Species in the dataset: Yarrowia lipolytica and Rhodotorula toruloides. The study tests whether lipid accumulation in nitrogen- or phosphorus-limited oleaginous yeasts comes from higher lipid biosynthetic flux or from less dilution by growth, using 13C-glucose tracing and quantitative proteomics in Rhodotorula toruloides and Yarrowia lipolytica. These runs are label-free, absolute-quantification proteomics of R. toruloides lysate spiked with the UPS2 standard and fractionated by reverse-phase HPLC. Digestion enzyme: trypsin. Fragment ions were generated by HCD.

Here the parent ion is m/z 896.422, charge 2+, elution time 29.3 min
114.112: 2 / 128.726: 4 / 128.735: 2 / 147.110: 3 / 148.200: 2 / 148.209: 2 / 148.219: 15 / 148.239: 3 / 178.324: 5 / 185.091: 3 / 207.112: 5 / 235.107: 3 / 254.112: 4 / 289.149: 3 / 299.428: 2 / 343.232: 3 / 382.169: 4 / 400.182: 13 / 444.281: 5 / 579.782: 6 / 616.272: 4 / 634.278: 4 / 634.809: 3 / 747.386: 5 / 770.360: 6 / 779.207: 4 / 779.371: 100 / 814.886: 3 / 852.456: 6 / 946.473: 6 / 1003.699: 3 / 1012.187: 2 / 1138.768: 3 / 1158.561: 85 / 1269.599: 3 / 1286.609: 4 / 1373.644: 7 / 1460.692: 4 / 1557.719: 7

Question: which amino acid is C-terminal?
The residue is lysine (K).

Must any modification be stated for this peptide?
No reportable modification.

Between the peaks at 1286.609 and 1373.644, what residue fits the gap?
With a residue mass of 87.032, serine (S) matches the gap of 87.035.

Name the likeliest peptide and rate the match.
YAPSSQPDAQTSDTPVK
P(correct): 99%

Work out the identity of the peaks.
147.110 → y1
343.232 → y3
444.281 → y4
747.386 → y7
946.473 → y9
1158.561 → y11
579.782 → y11 2+
1286.609 → y12
1373.644 → y13
1460.692 → y14
1557.719 → y15
779.371 → y15 2+
814.886 → y16 2+
235.107 → b2
634.278 → b6
1269.599 → y12-NH3
634.809 → y12-H2O 2+
770.360 → y15-H2O 2+
616.272 → b6-H2O
207.112 → a2
185.091 → int(PS)
400.182 → int(PSSQ)

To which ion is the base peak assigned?
The signal at m/z 779.371 corresponds to y15 2+, namely the last 15 residues (PSSQPDAQTSDTPVK), charge 2+.